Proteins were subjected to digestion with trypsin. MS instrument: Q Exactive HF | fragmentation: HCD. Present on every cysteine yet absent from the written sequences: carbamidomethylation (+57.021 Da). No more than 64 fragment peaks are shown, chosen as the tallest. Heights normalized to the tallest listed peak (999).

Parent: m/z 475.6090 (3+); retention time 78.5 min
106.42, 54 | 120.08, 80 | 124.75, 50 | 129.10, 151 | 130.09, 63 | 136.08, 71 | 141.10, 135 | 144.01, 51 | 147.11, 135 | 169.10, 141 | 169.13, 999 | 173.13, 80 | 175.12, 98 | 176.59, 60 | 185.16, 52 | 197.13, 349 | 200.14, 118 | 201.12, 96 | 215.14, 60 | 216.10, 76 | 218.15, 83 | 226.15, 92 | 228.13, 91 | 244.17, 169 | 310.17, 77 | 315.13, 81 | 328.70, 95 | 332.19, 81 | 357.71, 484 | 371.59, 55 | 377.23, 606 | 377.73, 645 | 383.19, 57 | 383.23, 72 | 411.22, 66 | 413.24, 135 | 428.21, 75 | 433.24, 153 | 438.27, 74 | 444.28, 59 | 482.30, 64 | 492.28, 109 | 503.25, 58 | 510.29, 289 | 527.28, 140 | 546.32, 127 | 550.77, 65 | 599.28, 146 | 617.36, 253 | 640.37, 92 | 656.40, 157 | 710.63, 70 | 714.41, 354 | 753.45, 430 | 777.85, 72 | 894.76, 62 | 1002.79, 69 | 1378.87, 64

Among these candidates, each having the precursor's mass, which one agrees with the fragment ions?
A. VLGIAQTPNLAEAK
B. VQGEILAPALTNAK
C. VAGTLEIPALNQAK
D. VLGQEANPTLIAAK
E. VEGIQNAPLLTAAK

Choose B, VQGEILAPALTNAK. b and y ions matched in the spectrum: 2 for A, 11 for B, 4 for C, 3 for D and 3 for E.

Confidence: secure
What each peak is: 129.10 is y_1-H2O, 130.09 is y_1-NH3, 147.11 is y_1, 200.14 is a_2, 201.12 is y_2-NH3, 218.15 is y_2, 228.13 is b_2, 315.13 is internal QGE, 332.19 is y_3, 357.71 is y_7++, 383.23 is internal PALT, 413.24 is internal GEIL, 428.21 is internal QGEI, 433.24 is y_4, 527.28 is b_5, 546.32 is y_5, 617.36 is y_6, 640.37 is b_6, 714.41 is y_7